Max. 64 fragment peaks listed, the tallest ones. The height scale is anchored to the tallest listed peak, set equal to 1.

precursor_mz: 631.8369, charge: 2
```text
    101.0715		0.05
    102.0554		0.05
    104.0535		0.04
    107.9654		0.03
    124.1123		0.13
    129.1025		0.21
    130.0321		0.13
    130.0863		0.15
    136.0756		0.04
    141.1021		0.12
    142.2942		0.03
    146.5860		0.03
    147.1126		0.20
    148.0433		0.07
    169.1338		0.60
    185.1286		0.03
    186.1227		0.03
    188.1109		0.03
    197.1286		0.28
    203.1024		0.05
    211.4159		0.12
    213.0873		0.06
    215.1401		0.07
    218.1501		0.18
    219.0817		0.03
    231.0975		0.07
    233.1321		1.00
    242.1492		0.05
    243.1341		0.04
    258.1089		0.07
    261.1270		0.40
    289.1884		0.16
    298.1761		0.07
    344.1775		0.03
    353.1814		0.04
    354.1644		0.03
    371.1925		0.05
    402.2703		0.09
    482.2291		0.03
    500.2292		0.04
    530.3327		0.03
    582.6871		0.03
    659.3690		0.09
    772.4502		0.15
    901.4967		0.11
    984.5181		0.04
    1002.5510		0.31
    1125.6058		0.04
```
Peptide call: M(+15.99)LTELEQLAAK
Reliability: very high, 99%
Mods: oxidation on M1 | Molecular formula: C54H95N13O19S | Theoretical neutral mass: 1261.6588 Da | Mass error: +0.4 ppm | Backbone bonds with an ion: 9 of 10 | Protein: ATPase (H16_A2973, Q0K7H2) | Location: 1-11 | Order not shown by the fragments: M1-L2
Fragment assignments: 147.1126: y1 +K; 218.1501: y2 +A; 289.1884: y3 +A; 402.2703: y4 +L; 530.3327: y5 +Q; 659.3690: y6 +E; 772.4502: y7 +L; 901.4967: y8 +E; 1002.5510: y9 +T; 261.1270: b2 +M(+15.99)L; 129.1025: y1-H2O; 130.0863: y1-NH3; 984.5181: y9-H2O; 197.1286: b2-CH4SO; 298.1761: b3-CH4SO; 233.1321: a2; 185.1286: LA internal; 203.1024: TE-CO internal; 213.0873: TE-H2O internal; 215.1401: LT internal; 231.0975: TE internal; 242.1492: QL internal; 243.1341: EL internal; 258.1089: EQ internal; 353.1814: LEQ-H2O internal; 371.1925: LEQ internal; 101.0715: Q immonium; 102.0554: E immonium; 104.0535: M immonium

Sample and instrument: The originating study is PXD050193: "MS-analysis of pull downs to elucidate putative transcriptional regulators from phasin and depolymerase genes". Material from Cupriavidus necator H16 was analysed. Experimental condition: strain: Re2058/pCB113 (derived from H16); material: promoter pull-down eluate from crude protein extract; medium: mineral salts medium with canola oil and urea; treatment: promoter DNA pull-down. Enzyme used for proteolysis: trypsin. Data acquired on Q Exactive HF. Where isotope peaks gave a fragment's charge, it was converted to its singly charged m/z.